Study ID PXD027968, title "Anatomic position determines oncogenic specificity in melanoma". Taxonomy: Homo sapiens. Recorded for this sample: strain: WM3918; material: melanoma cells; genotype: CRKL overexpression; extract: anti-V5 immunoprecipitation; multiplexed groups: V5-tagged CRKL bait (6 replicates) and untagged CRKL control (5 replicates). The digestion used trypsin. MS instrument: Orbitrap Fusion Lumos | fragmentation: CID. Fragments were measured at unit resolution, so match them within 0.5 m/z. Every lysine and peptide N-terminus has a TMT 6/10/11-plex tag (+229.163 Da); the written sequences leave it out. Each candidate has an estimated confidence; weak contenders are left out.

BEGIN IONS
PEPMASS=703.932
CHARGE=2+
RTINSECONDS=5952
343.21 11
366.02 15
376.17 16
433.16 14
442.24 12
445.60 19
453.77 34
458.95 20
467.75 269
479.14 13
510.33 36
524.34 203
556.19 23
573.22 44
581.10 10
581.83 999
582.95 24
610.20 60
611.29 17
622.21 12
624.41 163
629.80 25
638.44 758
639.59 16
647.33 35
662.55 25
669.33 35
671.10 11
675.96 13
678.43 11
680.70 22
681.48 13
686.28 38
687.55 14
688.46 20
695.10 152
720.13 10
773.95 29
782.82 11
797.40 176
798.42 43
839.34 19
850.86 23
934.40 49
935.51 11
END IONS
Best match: LVNLQHLDLL, confident, 99%
Modified residues: only the fixed ones; Share of listed intensity explained: 73%; Cleavages seen: 6 of 9; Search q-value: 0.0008; From protein: Leucine-rich repeat-containing protein 59 (LRRC59, Q96AG4); Position in protein: 84-93; Organism: Homo sapiens; Neutral mass: 1405.849 Da; Order not shown by the fragments: L1-N3, L7-D8
Annotated peaks:
m/z 581.83: b8++
m/z 638.44: b9++
m/z 467.75: b6++
m/z 797.40: b5
m/z 695.10: precursor-H2O++
m/z 610.20: y5
m/z 934.40: b6
m/z 798.42: b5 iso1
m/z 669.33: b4
m/z 556.19: b3
m/z 611.29: y5 iso1
m/z 935.51: b6 iso1